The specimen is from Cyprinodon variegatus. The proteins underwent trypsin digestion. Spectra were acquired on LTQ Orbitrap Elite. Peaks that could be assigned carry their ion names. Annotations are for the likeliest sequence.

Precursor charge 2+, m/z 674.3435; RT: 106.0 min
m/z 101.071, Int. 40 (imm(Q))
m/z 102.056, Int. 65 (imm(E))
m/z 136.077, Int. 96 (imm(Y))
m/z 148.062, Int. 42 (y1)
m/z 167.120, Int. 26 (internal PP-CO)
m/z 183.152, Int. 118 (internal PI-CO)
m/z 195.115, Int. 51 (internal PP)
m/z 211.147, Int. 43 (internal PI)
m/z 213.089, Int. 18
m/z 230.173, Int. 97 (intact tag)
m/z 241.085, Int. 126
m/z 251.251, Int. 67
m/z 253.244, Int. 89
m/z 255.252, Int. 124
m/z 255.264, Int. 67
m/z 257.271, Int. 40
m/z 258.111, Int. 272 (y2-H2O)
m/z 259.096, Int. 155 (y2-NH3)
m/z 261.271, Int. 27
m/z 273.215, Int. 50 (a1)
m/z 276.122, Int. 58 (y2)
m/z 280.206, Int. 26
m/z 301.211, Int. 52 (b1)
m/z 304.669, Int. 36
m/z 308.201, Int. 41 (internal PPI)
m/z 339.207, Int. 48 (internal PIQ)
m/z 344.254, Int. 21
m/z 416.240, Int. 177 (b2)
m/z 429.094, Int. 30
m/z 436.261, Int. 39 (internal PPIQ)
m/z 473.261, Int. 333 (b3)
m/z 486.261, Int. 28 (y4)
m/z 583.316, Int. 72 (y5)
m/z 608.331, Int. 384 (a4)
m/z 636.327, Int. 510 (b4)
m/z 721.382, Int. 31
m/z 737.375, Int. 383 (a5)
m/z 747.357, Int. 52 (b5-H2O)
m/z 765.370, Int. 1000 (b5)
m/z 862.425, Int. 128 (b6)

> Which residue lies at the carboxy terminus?
Glutamate (E)

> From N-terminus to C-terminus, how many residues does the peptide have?
Peptide length = 10 residues.

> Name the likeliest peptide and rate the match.
* [TMT6plex]-ADGYEPPIQE (probable)

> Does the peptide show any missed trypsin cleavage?
No.

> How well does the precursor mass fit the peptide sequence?
With a calculated m/z of 674.3351, the error comes to +12.4 ppm.